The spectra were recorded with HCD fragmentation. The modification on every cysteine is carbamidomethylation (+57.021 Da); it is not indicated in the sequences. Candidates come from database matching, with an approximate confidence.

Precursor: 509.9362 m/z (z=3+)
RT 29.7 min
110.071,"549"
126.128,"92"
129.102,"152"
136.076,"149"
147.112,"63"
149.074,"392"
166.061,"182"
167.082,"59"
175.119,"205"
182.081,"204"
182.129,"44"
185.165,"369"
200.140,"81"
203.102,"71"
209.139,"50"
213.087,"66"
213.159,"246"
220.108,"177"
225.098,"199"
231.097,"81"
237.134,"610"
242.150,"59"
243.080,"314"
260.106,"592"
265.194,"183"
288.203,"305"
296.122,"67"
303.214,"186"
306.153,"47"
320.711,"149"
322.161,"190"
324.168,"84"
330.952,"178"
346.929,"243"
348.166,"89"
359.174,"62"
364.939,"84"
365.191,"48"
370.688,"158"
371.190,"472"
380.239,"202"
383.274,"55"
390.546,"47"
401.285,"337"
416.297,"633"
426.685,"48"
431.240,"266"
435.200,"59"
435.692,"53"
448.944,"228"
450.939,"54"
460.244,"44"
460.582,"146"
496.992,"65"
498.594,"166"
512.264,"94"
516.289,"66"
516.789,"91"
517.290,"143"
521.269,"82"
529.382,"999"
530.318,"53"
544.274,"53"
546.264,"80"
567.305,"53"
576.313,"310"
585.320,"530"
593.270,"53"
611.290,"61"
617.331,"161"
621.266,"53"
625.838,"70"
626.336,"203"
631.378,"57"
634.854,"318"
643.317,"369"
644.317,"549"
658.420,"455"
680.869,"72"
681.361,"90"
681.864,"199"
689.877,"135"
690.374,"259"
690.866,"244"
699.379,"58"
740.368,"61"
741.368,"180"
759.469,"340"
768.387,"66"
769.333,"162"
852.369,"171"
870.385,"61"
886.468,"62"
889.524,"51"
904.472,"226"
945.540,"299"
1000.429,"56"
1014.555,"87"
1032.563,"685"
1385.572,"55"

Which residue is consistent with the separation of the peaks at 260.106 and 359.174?
The difference is 99.068, which corresponds to valine (V), residue mass 99.068.

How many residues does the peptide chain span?
13 residues.

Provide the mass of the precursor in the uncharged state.
In daltons, 1526.787, from (m/z − 1.00728) × 3.

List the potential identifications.
MQVHSGETEILRK 0.99

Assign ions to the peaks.
H immonium at 110.071 | y1-H2O at 129.102 | y1 at 147.112 | y3-NH3++ at 200.140 | internal-ET-CO at 203.102 | internal-VH-CO at 209.139 | internal-ET-H2O at 213.087 | internal-HS at 225.098 | internal-ET at 231.097 | internal-VH at 237.134 | b2-NH3 at 243.080 | b2 at 260.106 | y4++ at 265.194 | y2 at 303.214 | internal-VHS-H2O at 306.153 | y5-H2O++ at 320.711 | internal-VHS at 324.168 | b3 at 359.174 | internal-QVH at 365.191 | y6++ at 380.239 | internal-ILR at 383.274 | y10+++ at 390.546 | y3 at 416.297 | b8-H2O++ at 426.685 | b8++ at 435.692 | y9++ at 516.789 | y4 at 529.382 | y10-H2O++ at 576.313 | y10++ at 585.320 | y11-H2O++ at 625.838 | y11-NH3++ at 626.336 | y11++ at 634.854 | y5 at 658.420 | y12-H2O++ at 689.877 | y12-NH3++ at 690.374 | y6 at 759.469 | b7 at 769.333 | b8-H2O at 852.369 | b8 at 870.385 | y8 at 945.540 | y9-H2O at 1014.555 | y9 at 1032.563